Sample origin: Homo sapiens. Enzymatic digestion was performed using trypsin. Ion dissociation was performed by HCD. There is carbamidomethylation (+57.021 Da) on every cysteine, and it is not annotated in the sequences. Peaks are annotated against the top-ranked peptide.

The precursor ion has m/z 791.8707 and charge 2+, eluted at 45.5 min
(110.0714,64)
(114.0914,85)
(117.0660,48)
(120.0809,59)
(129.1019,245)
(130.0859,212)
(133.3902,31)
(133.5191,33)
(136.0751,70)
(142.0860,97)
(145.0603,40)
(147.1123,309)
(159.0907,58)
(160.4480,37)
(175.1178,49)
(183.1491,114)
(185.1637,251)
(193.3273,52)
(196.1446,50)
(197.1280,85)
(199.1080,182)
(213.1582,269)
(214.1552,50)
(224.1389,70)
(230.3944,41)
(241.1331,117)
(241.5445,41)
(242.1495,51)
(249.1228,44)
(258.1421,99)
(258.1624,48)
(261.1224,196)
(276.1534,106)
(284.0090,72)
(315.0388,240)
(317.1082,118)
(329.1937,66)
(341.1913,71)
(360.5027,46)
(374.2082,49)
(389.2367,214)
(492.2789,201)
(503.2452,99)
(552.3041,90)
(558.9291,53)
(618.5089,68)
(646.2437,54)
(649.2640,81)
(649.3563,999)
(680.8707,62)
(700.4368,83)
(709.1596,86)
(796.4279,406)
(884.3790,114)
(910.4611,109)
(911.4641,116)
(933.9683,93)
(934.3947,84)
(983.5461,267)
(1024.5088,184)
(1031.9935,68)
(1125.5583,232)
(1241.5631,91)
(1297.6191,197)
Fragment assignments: 147.11 y1 +K; 276.15 y2 +E; 389.24 y3 +L; 552.30 y4 +Y; 649.36 y5 +P; 796.43 y6 +F; 910.46 y7 +N; 1024.51 y8 +N; 1125.56 y9 +T; 1297.62 y11 +GD; 142.09 b1 +(ac)-V; 199.11 b2 +G; 934.39 b9; 129.10 y1-H2O; 130.09 y1-NH3; 114.09 a1; 258.14 a3; 117.07 int. GS-CO; 145.06 int. GS; 261.12 int. PY; 317.11 int. GSGD; 374.21 int. PYL; 120.08 imm. F; 136.08 imm. Y; 911.46 y7 isotope
Likeliest peptide: (ac)-VGSGDTNNFPYLEK (confidence 99%)
Modified residues: acetylation on the N-terminus
Formula: C70H103N17O25
Theoretical neutral mass: 1581.7311 Da
Bond coverage: 12 of 13
Protein match: N-acetylneuraminate-9-phosphate synthase (NANS, Q9NR45)
Position in protein: 132-145
Measured neutral mass: 1581.727 Da